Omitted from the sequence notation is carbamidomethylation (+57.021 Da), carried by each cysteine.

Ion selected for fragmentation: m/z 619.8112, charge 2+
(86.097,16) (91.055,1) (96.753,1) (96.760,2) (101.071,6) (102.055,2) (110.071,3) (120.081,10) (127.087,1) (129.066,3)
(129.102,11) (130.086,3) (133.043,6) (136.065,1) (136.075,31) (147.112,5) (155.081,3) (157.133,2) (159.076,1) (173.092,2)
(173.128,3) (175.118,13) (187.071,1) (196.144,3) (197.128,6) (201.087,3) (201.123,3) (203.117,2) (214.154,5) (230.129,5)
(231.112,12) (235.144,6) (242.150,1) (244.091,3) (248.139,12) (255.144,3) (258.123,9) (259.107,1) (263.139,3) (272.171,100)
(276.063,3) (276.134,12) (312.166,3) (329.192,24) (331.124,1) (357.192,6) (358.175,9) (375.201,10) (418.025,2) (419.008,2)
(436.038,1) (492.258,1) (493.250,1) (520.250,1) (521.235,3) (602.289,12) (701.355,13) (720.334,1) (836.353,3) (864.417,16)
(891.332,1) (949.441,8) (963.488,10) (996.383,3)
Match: QFVYVSQDPR (prob. 99%)
Mass error: -1.0 ppm
Neutral mass: 1237.608 Da
Stretches of unproven order: Q1-F2, S6-D8
Assigned peaks:
y1 +R: 175.118
y2 +P: 272.171
y5 +SQD: 602.289
y6 +V: 701.355
y7 +Y: 864.417
y8 +V: 963.488
b2 +QF: 276.134
b3 +V: 375.201
y2-NH3: 255.144
b2-H2O: 258.123
b2-NH3: 259.107
b3-H2O: 357.192
b3-NH3: 358.175
b4-H2O: 520.250
b4-NH3: 521.235
b8-H2O: 949.441
a1: 101.071
a2: 248.139
int VY-CO: 235.144
int QD: 244.091
int VY: 263.139
int SQD: 331.124
imm F: 120.081
imm Y: 136.075

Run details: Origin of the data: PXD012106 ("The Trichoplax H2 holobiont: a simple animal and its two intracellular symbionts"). Sample species: Trichoplax sp. H2. Sample conditions: material: whole animals. The protease here was trypsin. Mass spectrometer: Q Exactive. Fragmentation method: HCD.